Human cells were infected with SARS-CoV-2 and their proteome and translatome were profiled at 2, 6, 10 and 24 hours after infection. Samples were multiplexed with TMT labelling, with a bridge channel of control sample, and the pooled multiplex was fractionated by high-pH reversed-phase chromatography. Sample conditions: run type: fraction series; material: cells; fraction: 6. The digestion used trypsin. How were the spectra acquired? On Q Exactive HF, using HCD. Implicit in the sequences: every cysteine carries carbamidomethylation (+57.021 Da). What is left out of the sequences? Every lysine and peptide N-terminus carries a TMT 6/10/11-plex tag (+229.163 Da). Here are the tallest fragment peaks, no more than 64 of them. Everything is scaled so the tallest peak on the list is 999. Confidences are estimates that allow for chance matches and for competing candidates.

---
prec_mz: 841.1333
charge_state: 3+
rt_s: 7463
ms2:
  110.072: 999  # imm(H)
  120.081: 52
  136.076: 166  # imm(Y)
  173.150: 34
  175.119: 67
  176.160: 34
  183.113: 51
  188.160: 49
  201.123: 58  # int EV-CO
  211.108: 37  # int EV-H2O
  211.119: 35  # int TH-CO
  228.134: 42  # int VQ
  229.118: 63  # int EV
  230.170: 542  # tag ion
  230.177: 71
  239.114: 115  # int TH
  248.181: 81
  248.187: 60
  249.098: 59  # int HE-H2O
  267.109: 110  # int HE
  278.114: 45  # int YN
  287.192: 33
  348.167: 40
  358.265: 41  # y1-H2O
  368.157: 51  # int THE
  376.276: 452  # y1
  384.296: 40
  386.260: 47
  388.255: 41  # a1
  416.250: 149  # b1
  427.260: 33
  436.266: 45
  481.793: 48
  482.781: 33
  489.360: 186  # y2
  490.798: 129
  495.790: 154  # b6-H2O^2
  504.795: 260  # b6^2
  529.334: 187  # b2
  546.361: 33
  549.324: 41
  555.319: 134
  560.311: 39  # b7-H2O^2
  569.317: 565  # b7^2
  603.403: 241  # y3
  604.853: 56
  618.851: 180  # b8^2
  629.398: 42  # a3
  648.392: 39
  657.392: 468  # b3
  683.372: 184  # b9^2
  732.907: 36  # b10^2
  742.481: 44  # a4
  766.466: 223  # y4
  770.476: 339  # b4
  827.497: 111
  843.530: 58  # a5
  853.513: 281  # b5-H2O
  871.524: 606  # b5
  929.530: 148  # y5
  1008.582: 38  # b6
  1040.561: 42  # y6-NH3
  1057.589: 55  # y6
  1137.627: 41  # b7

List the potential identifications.
WLQLTHEVEVQYYNIK
Est. probability: 99%

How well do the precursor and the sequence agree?
Calculated m/z: 841.1334; error: -0.1 ppm.

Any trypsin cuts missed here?
No.

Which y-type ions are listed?
y1, y2, y3, y4, y5 and y6.

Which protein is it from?
Stromal interaction molecule 1 (STIM1, Q13586), residues 350 to 365; it is shared, with other genes numbering 1.